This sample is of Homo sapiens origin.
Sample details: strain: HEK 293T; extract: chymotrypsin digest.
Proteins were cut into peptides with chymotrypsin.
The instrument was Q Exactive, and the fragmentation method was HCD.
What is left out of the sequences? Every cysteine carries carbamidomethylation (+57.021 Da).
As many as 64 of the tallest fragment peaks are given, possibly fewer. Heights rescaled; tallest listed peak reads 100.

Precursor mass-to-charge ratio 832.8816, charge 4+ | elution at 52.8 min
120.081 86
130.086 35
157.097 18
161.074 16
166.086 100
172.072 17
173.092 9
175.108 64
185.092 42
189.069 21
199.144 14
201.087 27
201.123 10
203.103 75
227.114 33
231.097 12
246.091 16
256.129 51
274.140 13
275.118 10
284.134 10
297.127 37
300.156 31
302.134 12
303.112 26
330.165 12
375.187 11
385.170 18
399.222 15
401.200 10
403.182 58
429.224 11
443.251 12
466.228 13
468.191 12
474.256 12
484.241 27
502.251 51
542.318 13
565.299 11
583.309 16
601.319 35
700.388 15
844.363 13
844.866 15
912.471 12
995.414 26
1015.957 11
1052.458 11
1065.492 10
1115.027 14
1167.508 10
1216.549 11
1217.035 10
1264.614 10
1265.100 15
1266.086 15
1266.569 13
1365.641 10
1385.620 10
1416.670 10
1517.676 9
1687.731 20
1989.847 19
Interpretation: TTAEVVVTEIPKEEKDPGMGAMGGMGGGMGGGMF (high, 90%)
Modifications: none | Molecular formula: C139H226N36O48S5 | Theoretical neutral mass: 3327.4954 Da | Matched intensity: 71% | Bond coverage: 10 of 33 | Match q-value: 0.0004 | Protein: 60 kDa heat shock protein, mitochondrial (HSPD1, P10809) | Location: 540-573 | Taxon: Homo sapiens | Observed mass: 3327.497 Da | Stretches of unproven order: T8-G28
Fragment matches:
120.081  immonium F
161.074  internal-GM-28
166.086  y1
172.072  internal-GGG
173.092  internal-TA
175.108  a2
185.092  b2-18
189.069  internal-GM
199.144  internal-VV
201.087  internal-AE
201.123  internal-VT
203.103  b2
231.097  internal-TE
246.091  internal-GMG
256.129  b3-18
274.140  b3
297.127  y2
300.156  internal-AEV
302.134  internal-TAE
303.112  internal-GGMG
330.165  internal-VTE
375.187  a4
385.170  b4-18
399.222  internal-AEVV
401.200  internal-TAEV
403.182  b4
443.251  internal-VTEI
468.191  y5
474.256  a5
484.241  b5-18
502.251  b5
583.309  b6-18
601.319  b6
700.388  b7
912.471  b9-18
1365.641  b28^2+